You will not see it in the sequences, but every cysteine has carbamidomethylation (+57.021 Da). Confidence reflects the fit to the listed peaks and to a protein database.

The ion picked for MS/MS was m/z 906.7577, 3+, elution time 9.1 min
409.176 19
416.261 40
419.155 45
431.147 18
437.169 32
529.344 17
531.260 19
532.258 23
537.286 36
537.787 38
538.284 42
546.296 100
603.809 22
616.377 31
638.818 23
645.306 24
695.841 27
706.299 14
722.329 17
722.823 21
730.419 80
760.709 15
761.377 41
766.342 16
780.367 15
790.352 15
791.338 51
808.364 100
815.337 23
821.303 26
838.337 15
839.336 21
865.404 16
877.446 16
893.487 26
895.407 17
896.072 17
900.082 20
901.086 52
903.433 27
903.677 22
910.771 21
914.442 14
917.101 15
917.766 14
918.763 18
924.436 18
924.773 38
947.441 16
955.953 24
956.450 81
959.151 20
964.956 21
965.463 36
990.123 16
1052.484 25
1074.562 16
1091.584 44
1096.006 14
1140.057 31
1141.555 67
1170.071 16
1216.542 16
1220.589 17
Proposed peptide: unknown

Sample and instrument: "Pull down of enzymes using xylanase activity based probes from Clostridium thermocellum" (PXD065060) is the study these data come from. The sample analysed here came from Acetivibrio thermocellus DSM 2360. The protease here was trypsin. Acquired on timsTOF HT.